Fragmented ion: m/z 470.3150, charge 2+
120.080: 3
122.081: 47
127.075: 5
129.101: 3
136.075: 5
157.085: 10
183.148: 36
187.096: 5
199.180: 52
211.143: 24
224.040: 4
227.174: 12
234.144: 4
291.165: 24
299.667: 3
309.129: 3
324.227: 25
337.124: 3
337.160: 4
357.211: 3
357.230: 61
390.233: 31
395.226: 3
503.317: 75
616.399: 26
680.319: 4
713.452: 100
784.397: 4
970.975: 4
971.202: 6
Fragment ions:
ion	m/z
y2 +SK	234.14
y3 +G	291.17
y4 +V	390.23
y5 +I	503.32
y6 +I	616.40
y7 +P	713.45
y7++	357.23
b2 +LI	227.17
b3 +P	324.23
y1-H2O	129.10
a2	199.18
int(IP-CO)	183.15
int(IP)	211.14
int(IVGS)	357.21
Shortlist:
#1 LIPIIVGSK [secure, 99%]
Mods: none; Monoisotopic mass: 938.6165 Da; Mass error: -1.1 ppm; Intensity explained: 81%; Cleavages seen: 6 of 8; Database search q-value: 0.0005; Source protein: Dynein heavy chain (SS50377_15593, V6LJN2); Protein's organism: Spironucleus salmonicida; Precursor neutral mass: 938.615 Da; Residues whose order the peaks leave open: S8-K9

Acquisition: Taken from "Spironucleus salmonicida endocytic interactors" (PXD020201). The sample material stems from Spironucleus salmonicida. Conditions of this sample: extract: native anti-HA co-immunoprecipitation eluate. Digestion enzyme: trypsin. MS used: Orbitrap Fusion Lumos.